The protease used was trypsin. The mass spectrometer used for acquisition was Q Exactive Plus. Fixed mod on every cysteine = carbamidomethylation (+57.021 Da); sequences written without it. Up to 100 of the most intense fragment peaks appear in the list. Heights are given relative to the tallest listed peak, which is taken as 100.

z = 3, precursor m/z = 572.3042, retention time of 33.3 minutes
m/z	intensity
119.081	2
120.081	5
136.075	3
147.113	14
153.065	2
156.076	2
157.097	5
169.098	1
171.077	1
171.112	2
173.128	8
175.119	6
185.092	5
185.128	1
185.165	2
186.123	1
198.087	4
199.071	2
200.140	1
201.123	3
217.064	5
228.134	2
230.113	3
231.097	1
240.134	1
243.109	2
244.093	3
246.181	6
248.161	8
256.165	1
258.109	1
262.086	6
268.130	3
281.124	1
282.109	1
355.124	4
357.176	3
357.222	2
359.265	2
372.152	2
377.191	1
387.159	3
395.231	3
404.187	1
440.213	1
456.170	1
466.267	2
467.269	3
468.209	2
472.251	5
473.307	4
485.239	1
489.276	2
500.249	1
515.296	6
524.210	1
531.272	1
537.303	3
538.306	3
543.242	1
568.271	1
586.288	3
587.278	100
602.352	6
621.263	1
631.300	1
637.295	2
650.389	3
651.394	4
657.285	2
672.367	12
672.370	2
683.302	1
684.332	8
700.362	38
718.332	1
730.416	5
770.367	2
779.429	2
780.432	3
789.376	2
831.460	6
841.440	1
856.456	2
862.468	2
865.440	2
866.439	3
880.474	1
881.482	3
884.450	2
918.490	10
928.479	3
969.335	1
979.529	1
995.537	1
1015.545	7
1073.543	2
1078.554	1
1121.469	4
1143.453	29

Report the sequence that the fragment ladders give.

The precursor is at m/z 572.3042, its charge is 3+, and its neutral mass is 1713.891 Da.

y ions: C-terminus first, starting mass water plus a proton (19.018):
y1 147.113: +128.095 = K
y2 246.181: +99.068 = V
y3 359.265: +113.084 = L/I
y4 473.307: +114.042 = N
y5 602.352: +129.045 = E
y6 730.416: +128.064 = Q
y7 831.460: +101.044 = T
y8 918.490: +87.030 = S
y9 1015.545: +97.055 = P
From: last y ion; to: whole peptide (MH+); difference: 699.35 = a gap, not read here

Reading the b ions from the N-terminus, with a proton (1.007) as the start:
b2 201.123: +200.116 = a gap consistent with L/I + S, or T + V
b3 357.222: +156.099 = R
b4 472.251: +115.029 = D
b5 587.278: +115.027 = D
b6 700.362: +113.084 = L/I
b8 884.450: +184.088 = a gap consistent with P + S

Putting the steps together: {200.116}RDDLPSTQENLVK. This is not a full sequence. Any L could be I.

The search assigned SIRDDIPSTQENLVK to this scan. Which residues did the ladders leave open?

SI accounts for the 200.116 gap (calc. 200.116).
Its calculated mass is 1713.890 Da, and the precursor gives 1713.891.

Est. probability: 0.99
Assigned peaks: 147.113 -> y1, 157.097 -> int PS-28, 173.128 -> a2, 185.092 -> int PS, 200.140 -> int NL-28, 201.123 -> b2, 228.134 -> int NL, 230.113 -> int TQ, 244.093 -> int EN, 246.181 -> y2, 258.109 -> int QE, 357.176 -> int ENL, 357.222 -> b3, 359.265 -> y3, 372.152 -> int QEN, 387.159 -> int RDD, 472.251 -> b4, 473.307 -> y4, 485.239 -> int QENL, 500.249 -> int IRDD, 543.242 -> int PSTQE, 587.278 -> b5, 602.352 -> y5, 657.285 -> int PSTQEN, 672.367 -> a6, 700.362 -> b6, 730.416 -> y6, 831.460 -> y7, 856.456 -> a8, 866.439 -> b8-18, 884.450 -> b8, 918.490 -> y8, 1015.545 -> y9